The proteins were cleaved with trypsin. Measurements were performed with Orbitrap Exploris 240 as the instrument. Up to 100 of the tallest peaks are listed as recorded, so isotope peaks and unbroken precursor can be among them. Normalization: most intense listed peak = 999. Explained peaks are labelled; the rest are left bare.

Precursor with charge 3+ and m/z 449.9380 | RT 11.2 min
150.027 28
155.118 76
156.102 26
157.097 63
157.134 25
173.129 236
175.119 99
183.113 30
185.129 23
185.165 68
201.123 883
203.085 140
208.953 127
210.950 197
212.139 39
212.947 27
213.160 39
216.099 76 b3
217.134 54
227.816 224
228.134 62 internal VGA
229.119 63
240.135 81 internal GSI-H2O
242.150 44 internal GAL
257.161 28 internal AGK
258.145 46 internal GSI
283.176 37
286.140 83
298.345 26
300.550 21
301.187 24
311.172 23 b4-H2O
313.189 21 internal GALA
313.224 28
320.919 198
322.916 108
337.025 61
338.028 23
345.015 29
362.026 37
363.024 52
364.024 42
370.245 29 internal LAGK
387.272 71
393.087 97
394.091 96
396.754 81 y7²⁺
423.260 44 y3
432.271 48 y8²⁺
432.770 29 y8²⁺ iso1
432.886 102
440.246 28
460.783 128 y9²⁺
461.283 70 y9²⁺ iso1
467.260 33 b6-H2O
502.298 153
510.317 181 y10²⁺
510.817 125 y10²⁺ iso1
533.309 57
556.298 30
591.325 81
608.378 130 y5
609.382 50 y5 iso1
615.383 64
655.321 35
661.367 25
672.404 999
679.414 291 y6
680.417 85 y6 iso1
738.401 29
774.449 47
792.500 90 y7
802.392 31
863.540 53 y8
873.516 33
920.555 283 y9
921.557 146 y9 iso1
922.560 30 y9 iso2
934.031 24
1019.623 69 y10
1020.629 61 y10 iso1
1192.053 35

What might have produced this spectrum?
AGSIVGALAGKYLK
P(correct): 99%

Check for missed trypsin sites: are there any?
1 missed, following K11.

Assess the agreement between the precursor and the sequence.
Calculated m/z 449.9380 implies an error of 0.0 ppm.